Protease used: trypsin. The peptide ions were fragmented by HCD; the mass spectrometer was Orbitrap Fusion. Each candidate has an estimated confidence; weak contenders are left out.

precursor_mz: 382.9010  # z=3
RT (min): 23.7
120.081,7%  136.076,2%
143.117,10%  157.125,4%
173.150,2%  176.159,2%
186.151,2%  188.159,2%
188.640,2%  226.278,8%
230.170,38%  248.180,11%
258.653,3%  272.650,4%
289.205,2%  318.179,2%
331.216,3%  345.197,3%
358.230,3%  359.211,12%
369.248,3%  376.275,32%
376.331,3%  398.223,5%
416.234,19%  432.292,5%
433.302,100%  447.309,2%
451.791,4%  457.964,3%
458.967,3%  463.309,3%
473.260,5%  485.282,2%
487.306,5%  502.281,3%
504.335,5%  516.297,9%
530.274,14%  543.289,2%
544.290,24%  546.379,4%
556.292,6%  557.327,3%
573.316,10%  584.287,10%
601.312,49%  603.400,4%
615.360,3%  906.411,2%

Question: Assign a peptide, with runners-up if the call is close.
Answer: [+229.1629]-EGQGLGK[+229.1629] (prob. 99%)

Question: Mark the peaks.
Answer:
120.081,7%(?)  136.076,2%(?)
143.117,10%(?)  157.125,4%(?)
173.150,2%(?)  176.159,2%(?)
186.151,2%(?)  188.159,2%(?)
188.640,2%(y(1)²⁺)  226.278,8%(?)
230.170,38%(tag ion)  248.180,11%(?)
258.653,3%(?)  272.650,4%(?)
289.205,2%(?)  318.179,2%(?)
331.216,3%(a(1))  345.197,3%(?)
358.230,3%(?)  359.211,12%(b(1))
369.248,3%(?)  376.275,32%(y(1))
376.331,3%(?)  398.223,5%(b(2)-H2O)
416.234,19%(b(2))  432.292,5%(?)
433.302,100%(?)  447.309,2%(?)
451.791,4%(?)  457.964,3%(?)
458.967,3%(?)  463.309,3%(?)
473.260,5%(?)  485.282,2%(?)
487.306,5%(?)  502.281,3%(?)
504.335,5%(?)  516.297,9%(a(3))
530.274,14%(?)  543.289,2%(?)
544.290,24%(b(3))  546.379,4%(y(3))
556.292,6%(?)  557.327,3%(?)
573.316,10%(a(4))  584.287,10%(b(4)-NH3)
601.312,49%(b(4))  603.400,4%(y(4))
615.360,3%(?)  906.411,2%(?)